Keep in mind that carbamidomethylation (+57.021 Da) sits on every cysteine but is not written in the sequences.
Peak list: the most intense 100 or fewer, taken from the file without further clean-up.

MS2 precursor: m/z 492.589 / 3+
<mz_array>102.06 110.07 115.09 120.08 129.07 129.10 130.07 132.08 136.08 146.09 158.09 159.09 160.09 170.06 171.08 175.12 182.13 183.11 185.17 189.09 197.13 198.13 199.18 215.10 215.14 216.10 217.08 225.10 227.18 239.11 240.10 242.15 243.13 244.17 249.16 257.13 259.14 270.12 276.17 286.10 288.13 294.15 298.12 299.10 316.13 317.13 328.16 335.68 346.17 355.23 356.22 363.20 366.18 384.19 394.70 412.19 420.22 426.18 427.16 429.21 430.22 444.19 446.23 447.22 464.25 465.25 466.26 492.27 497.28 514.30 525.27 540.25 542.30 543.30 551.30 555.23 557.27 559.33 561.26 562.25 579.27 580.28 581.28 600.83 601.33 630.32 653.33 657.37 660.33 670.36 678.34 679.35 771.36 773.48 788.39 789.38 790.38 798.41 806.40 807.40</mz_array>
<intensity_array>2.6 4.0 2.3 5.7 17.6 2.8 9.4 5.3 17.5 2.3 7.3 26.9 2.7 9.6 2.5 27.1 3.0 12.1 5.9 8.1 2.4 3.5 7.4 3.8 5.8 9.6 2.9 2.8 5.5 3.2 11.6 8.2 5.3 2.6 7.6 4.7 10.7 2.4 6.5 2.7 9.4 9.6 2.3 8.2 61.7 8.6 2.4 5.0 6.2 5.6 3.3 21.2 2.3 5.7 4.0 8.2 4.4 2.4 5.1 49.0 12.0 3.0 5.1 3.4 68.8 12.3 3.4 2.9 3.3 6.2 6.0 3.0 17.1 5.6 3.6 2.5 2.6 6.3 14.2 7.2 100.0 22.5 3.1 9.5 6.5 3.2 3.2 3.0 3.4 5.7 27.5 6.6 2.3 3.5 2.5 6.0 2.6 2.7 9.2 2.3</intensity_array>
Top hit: WELLQQVN[Deamidated]TSTR
Assignment confidence: 99%
Modified residues: deamidation on N8; Monoisotopic mass: 1474.7416 Da; Intensity explained: 71%; Bond coverage: 10 of 11; Order not fixed by the main ion series: W1-E2
Labelled peaks: y5 579.27 | y4 464.25 | b2 316.13 | b3 429.21 | y6 678.34 | y1 175.12 | Imm-W 159.09 | y5 isotope 580.28 | y3 363.20 | b4 542.30 | y5-H2O 561.26 | y4 isotope 465.25 | b3 isotope 430.22 | y2-NH3 259.14 | a2 288.13 | y7 806.40 | b2 isotope 317.13 | int. LQ 242.15 | int. TS 189.09 | int. LL-CO 199.18 | y1-NH3 158.09 | y6 isotope 679.35 | y2 276.17 | a4 514.30 | y3-NH3 346.17 | y7-NH3 789.38 | int. EL-CO 215.14 | b5 670.36 | b4 isotope 543.30 | int. LLQ 355.23 | int. LL 227.18 | int. EL 243.13 | y4-H2O 446.23 | int. QQ 257.13 | y7-H2O^2 394.70 | int. VN[Deamidated] 215.10 | y6-H2O 660.33 | y4 2nd isotope 466.26 | y4-NH3 447.22 | int. ELL 356.22 | b5-NH3 653.33 | y5 2nd isotope 581.28 | int. N[Deamidated]T 217.08 | Imm-W isotope 160.09 | b6 798.41 | y7-NH3 isotope 790.38 | Imm-E 102.06 | y7-H2O 788.39 | int. TS-H2O 171.08 | y7 isotope 807.40 | b2-H2O 298.12

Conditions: Mouse G1E-ΔEnh erythroid cells lacking Samd14 were engineered to express HA-tagged Samd14 or empty vector. Anti-HA pulldowns were analysed by mass spectrometry to find Samd14-interacting proteins, such as the actin capping protein complex. Recorded for this sample: organism: Mus musculus; material: G1E-ΔEnh cells, anti-HA pulldown. Spectra from Q Exactive.